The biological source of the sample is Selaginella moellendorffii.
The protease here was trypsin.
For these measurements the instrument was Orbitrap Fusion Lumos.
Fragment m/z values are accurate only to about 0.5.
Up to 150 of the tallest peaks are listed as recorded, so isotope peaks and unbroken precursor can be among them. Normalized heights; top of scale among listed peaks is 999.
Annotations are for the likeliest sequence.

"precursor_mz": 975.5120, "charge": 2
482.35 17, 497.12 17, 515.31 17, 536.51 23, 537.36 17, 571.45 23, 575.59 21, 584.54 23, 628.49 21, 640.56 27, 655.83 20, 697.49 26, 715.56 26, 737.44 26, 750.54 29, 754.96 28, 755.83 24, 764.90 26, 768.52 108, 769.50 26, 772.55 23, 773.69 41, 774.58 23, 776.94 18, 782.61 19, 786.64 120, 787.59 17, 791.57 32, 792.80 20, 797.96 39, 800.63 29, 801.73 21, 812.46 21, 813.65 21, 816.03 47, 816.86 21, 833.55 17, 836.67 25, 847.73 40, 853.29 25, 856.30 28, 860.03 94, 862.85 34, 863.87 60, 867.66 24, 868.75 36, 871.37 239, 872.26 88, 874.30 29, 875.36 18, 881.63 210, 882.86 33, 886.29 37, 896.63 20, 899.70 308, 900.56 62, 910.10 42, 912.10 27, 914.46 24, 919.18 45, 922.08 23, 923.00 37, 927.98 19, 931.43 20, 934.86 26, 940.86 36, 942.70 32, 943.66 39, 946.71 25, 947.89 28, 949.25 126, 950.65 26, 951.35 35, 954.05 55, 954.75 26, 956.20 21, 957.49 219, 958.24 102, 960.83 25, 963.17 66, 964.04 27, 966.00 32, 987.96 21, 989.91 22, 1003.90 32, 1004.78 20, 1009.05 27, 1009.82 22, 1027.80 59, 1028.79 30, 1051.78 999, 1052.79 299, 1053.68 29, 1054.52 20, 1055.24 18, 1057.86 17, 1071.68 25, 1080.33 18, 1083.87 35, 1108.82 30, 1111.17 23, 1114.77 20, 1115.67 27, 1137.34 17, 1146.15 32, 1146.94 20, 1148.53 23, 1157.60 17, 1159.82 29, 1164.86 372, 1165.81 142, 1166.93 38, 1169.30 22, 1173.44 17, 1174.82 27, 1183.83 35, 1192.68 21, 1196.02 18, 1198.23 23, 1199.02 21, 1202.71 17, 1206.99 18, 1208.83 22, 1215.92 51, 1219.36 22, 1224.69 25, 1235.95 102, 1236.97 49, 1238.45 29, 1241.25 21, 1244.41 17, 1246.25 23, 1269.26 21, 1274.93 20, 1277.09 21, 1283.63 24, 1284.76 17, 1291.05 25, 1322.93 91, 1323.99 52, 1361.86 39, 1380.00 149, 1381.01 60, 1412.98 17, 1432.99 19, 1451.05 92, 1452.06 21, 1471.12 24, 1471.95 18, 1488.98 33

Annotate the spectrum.
571.45 b6, 575.59 y5, 628.49 b7, 697.49 b8-18, 715.56 b8, 768.52 b9-18, 769.50 b9-18 iso1, 786.64 b9, 787.59 b9 iso1, 791.57 y7, 881.63 b10-18, 899.70 b10, 900.56 b10 iso1, 954.75 y8, 1051.78 y9, 1052.79 y9 iso1, 1159.82 b12, 1164.86 y10, 1165.81 y10 iso1, 1235.95 y11, 1236.97 y11 iso1, 1274.93 b13, 1322.93 y12, 1323.99 y12 iso1, 1380.00 y13, 1381.01 y13 iso1, 1451.05 y14, 1452.06 y14 iso1, 1488.98 b15

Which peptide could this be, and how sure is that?
ALSEVAGSALPYDTISSLR (99%)

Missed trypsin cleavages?
None.

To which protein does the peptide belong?
Uncharacterized protein (SELMODRAFT_159119, D8SX90), residues 593 to 611 (not unique: other genes encoding it, 1).

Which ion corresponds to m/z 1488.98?
m/z: 1488.98 | Ion: b15 | Description: the first 15 residues (ALSEVAGSALPYDTI), charge 1+

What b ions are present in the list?
b6, b7, b8, b9, b10, b12, b13 and b15.